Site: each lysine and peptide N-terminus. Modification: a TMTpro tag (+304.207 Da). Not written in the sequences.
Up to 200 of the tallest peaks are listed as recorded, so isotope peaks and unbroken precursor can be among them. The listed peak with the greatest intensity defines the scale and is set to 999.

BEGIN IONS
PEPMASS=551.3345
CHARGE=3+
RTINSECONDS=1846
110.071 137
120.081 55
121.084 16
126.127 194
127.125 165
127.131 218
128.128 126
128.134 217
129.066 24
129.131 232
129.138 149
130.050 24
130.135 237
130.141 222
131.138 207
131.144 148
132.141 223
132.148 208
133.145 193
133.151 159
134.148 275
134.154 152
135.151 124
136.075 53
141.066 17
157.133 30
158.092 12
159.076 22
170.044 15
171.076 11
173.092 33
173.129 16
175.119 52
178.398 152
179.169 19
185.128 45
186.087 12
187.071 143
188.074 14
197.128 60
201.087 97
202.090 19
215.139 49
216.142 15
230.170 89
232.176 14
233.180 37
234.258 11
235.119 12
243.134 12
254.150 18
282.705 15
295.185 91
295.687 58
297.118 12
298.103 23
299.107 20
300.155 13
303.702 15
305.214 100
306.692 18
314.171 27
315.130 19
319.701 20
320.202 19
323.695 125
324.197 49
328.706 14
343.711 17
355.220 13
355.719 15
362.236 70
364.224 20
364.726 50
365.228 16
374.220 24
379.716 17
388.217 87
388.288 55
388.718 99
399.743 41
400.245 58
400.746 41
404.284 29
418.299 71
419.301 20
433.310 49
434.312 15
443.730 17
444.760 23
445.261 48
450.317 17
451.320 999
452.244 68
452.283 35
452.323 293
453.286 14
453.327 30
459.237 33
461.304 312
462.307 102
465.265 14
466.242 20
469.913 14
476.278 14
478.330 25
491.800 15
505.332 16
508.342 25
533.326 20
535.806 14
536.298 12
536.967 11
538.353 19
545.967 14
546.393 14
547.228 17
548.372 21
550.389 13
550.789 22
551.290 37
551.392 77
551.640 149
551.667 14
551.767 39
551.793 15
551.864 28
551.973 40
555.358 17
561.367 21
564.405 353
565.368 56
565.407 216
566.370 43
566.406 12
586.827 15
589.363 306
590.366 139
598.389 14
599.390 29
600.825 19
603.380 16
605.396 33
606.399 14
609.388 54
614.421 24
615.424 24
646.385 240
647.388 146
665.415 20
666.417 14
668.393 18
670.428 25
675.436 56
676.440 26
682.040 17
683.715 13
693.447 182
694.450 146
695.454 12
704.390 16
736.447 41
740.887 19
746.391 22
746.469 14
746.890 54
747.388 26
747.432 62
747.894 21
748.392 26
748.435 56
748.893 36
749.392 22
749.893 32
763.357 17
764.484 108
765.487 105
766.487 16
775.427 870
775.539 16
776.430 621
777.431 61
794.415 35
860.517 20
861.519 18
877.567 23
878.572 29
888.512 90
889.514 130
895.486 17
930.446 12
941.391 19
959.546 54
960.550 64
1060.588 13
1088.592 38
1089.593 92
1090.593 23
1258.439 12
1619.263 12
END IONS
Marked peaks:
  451.320 y1
  564.405 y2
  282.705 y2^2
  693.447 y3
  764.484 y4
  877.567 y5
  362.236 b1
  461.304 b2
  589.363 b3
  646.385 b4
  775.427 b5
  888.512 b6
  959.546 b7
  1088.592 b8
  546.393 y2-H2O
  675.436 y3-H2O
  746.469 y4-H2O
  433.310 a2
  561.367 a3
  747.432 a5
  860.517 a6
  157.133 int(LA-CO)
  158.092 int(QG-CO)
  159.076 int(GE-CO)
  173.092 int(AE-CO)
  185.128 int(LA)
  186.087 int(QG)
  187.071 int(GE)
  201.087 int(AE)
  215.139 int(EL-CO)
  243.134 int(EL)
  297.118 int(QGE-H2O)
  300.155 int(GEL)
  314.171 int(ELA)
  315.130 int(QGE)
  305.214 tag ion
  126.127 reporter ion
  127.125 reporter ion
  127.131 reporter ion
  128.128 reporter ion
  128.134 reporter ion
  129.131 reporter ion
  129.138 reporter ion
  130.135 reporter ion
  130.141 reporter ion
  131.138 reporter ion
  131.144 reporter ion
  132.141 reporter ion
  132.148 reporter ion
  133.145 reporter ion
  133.151 reporter ion
  134.148 reporter ion
  134.154 reporter ion
  135.151 reporter ion
  188.074 int(GE) M+1
  202.090 int(AE) M+1
  216.142 int(EL-CO) M+1
  434.312 a2 M+1
  452.323 y1 M+1
  453.327 y1 M+2
  462.307 b2 M+1
  565.407 y2 M+1
  566.406 y2 M+2
  590.366 b3 M+1
  647.388 b4 M+1
  676.440 y3-H2O M+1
  694.450 y3 M+1
  695.454 y3 M+2
  748.435 a5 M+1
  765.487 y4 M+1
  766.487 y4 M+2
  776.430 b5 M+1
  777.431 b5 M+2
  861.519 a6 M+1
  960.550 b7 M+1
Ranked matches:
1. GVQGELAEIK - almost certain
PTMs: only the fixed ones; Chemical formula: C61[13C]14H128N14[15N]4O22; Precursor error: +0.9 ppm; Explained intensity: 71%; Backbone bonds with an ion: 9 of 9; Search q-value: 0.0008; Taxon: Saccharomyces cerevisiae; Specificity: one end was not made by the enzyme; Residues whose order the peaks leave open: none

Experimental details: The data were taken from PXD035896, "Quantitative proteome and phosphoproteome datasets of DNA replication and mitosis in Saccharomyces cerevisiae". Sample: Saccharomyces cerevisiae. Cells harvested by centrifugation, rinsed with 20% TCA, digested, TMT-labelled and multiplexed; proteome and phosphopeptide-enriched fractions analysed on Orbitrap Fusion Lumos and Orbitrap Eclipse. Sample conditions: strain: W303; material: cells; genotype: wild type; medium: YEPD (yeast extract, peptone, glucose); method: TMT isobaric labelling. Protease used: trypsin. Fragment ions were generated by HCD.